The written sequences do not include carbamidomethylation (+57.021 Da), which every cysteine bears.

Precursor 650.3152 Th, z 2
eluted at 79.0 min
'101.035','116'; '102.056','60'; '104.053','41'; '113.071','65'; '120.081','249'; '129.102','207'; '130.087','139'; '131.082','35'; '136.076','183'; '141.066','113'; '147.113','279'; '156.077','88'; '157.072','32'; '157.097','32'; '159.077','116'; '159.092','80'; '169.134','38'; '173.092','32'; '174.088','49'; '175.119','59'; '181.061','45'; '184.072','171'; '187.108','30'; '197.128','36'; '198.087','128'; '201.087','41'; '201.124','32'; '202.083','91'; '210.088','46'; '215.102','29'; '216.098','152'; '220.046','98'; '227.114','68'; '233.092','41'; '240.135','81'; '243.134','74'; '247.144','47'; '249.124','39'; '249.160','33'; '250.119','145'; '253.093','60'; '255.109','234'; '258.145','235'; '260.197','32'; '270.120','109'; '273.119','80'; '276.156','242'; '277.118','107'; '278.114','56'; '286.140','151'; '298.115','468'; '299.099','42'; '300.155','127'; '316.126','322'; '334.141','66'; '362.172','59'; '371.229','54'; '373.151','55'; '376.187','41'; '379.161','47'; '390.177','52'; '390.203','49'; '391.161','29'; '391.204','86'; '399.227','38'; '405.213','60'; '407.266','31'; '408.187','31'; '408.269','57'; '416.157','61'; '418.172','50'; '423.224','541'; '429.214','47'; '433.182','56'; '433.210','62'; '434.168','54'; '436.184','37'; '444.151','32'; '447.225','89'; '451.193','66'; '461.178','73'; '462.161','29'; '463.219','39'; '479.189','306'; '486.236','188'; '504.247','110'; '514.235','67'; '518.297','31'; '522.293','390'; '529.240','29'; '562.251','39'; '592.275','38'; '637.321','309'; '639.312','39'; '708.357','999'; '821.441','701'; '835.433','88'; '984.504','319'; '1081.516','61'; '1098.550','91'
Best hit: (carb)-GTNYLADVFEK [fairly confident]
Calculated mass: 1298.6143 Da
Precursor error: +1.2 ppm
Matched intensity: 71%
Bonds covered: 10 of 10
Organism: Homo sapiens
Measured neutral mass: 1298.616 Da
Residues whose order the peaks leave open: none
Identified fragments:
b1: 101.035
imm. E: 102.056
imm. F: 120.081
y1-H2O: 129.102
y1-NH3: 130.087
imm. Y: 136.076
y1: 147.113
a2: 174.088
b2-H2O: 184.072
internal DV-CO: 187.108
internal TN-H2O: 198.087
b2: 202.083
internal DV: 215.102
internal TN: 216.098
internal VF: 247.144
internal FE-CO: 249.124
internal NY-CO: 250.119
y2-H2O: 258.145
y2: 276.156
internal FE: 277.118
internal NY: 278.114
internal ADV: 286.140
b3-H2O: 298.115
b3-NH3: 299.099
internal LAD: 300.155
b3: 316.126
internal DVF: 362.172
internal VFE: 376.187
internal TNY: 379.161
internal LADV: 399.227
y3-H2O: 405.213
y3: 423.224
internal ADVF: 433.210
a4: 451.193
b4-H2O: 461.178
b4-NH3: 462.161
internal YLAD: 463.219
b4: 479.189
y4: 522.293
b5: 592.275
y5: 637.321
y6: 708.357
y7: 821.441
y8: 984.504
y9-NH3: 1081.516
y9: 1098.550

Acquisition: The sample was sourced from Homo sapiens. Recorded for this sample: material: skin epidermis. Digestion: trypsin. Tandem mass spectra were obtained on Q Exactive by means of HCD fragmentation.